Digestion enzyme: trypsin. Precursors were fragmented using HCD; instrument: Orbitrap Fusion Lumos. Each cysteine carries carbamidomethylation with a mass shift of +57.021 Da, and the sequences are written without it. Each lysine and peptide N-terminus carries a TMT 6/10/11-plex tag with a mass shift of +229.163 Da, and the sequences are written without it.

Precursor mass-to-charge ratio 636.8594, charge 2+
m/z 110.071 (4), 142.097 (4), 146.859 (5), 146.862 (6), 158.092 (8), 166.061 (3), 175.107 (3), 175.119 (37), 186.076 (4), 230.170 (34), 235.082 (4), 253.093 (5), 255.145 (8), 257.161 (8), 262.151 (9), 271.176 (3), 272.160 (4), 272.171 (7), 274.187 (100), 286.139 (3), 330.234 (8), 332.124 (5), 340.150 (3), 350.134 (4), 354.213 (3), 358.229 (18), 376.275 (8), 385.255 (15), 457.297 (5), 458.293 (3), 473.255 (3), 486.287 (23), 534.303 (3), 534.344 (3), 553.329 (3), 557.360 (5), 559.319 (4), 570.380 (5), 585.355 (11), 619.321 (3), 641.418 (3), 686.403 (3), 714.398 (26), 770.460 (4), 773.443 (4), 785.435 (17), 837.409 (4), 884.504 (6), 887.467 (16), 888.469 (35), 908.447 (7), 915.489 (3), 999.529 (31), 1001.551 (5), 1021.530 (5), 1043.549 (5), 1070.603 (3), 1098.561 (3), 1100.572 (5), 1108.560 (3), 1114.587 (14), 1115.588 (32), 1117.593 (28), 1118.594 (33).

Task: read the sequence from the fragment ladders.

Precursor (2+) at m/z 636.8594: neutral mass 1271.704 Da.

Starting from water plus a proton (19.018), the y series reads from the C-terminus:
y1 175.119: +156.101 = R
y2 274.187: +99.068 = V
y? 559.319: +285.132 = possibly E + R, or V + W (order not shown)
y? 915.489: +356.170 = a gap, left open
The gap from the last y ion to the whole peptide (MH+) is 357.22, which corresponds to Q with the terminal +229.16

With a proton (1.007) as the starting point, the b ladder from the N-terminus reads:
b1 358.229: +357.222 = Q with the terminal +229.16
b2 486.287: +128.058 = Q
b3 585.355: +99.068 = V
b4 714.398: +129.043 = E
b5 785.435: +71.037 = A
b6 884.504: +99.069 = V
b7 999.529: +115.025 = D
Final b -> MH+ less water: 255.17 = possibly R + V (order not shown)

The matching sequence is QQVEAVDVR, which has a calculated mass of 1271.704 Da.

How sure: 0.99
Peaks accounted for:
175.119: y1
274.187: y2
559.319: y5
915.489: y8
358.229: b1
486.287: b2
585.355: b3
714.398: b4
785.435: b5
884.504: b6
999.529: b7
158.092: y1-NH3
257.161: y2-NH3
330.234: a1
458.293: a2
557.360: a3
686.403: a4
286.139: internal AVD
230.170: intact tag